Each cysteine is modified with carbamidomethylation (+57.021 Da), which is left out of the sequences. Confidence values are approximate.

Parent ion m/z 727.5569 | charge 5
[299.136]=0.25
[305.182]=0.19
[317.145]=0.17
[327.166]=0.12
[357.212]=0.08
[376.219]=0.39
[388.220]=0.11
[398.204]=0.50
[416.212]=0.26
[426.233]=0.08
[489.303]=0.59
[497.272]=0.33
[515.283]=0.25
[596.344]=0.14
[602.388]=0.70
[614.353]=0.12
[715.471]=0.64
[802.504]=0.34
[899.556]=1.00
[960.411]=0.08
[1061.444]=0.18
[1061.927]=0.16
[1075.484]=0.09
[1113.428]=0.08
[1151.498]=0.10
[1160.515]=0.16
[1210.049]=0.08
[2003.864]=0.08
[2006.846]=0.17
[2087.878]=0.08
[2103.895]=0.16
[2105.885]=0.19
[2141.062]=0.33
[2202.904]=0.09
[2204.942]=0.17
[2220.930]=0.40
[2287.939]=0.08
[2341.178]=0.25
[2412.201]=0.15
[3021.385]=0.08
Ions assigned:
y9 899.556
y6 602.388
y7 715.471
y5 489.303
b5-H2O 398.204
y4 376.219
y8 802.504
y20 2141.062
b6-H2O 497.272
b5 416.212
b4-H2O 299.136
b6 515.283
y22 2341.178
y3 305.182
b4 317.145
y23 2412.201
b7-H2O 596.344
b7 614.353
a5 388.220
b12 1075.484
b24^2 1210.049
int(GTVV) 357.212
Call: ASGTVVVSDSGDFASIGQYKPQDATTNPSLILAASK plus a calcium ion in place of two protons (+37.947 Da), site not determined
ID confidence: weak
Alternative assignments: none

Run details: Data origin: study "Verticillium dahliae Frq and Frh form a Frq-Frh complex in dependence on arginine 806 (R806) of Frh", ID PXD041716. Sample species: Verticillium dahliae JR2. Recorded for this sample: strain: JR2; material: mycelium; medium: simulated xylem medium; time: 2 days; extract: GFP pull-down eluate. Proteolytic enzyme: trypsin. The measurements were made on Q Exactive HF. These are deconvoluted peaks, so an ion of higher charge, the precursor included, can appear at its 1+ m/z.